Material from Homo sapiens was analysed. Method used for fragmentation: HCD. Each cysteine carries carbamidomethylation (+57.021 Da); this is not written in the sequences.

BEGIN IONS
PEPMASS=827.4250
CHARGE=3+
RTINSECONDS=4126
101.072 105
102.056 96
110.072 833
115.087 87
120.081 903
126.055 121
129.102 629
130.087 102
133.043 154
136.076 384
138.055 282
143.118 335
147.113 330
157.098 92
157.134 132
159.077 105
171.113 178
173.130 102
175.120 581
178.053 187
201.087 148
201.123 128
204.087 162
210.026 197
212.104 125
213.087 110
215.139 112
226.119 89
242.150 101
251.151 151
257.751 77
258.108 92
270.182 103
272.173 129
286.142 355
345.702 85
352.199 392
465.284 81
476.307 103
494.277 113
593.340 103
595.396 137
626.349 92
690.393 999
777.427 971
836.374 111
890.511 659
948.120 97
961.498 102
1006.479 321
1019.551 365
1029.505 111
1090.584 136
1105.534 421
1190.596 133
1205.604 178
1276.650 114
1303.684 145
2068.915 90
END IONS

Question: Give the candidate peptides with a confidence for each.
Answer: GLVNNAGHNEVVADAELSPVATFR
Certainty: very high

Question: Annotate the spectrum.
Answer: 690.393 [y6], 777.427 [y7], 120.081 [immonium F], 110.072 [immonium H], 890.511 [y8], 175.120 [y1], 1105.534 [b11], 1019.551 [y9], 286.142 [int VAD], 143.118 [a2], 1006.479 [b10], 171.113 [b2], 1205.604 [y11], 201.087 [int AE], 1090.584 [y10], 201.123 [int LS], 1276.650 [y12], 494.277 [y4], 1029.505 [b21(2+)], 593.340 [y5], 270.182 [b3], 173.130 [int LS-28], 102.056 [immonium E], 258.108 [int ADA], 345.702 [y6(2+)]

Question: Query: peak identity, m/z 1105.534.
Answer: The m/z 1105.534 peak is b11, meaning the first 11 residues (GLVNNAGHNEV), charge 1+.

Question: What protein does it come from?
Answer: 11-beta-hydroxysteroid dehydrogenase type 2 (HSD11B2, P80365), residues 163 to 186.

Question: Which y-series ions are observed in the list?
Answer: y1, y4, y5, y6, y7, y8, y9, y10, y11 and y12.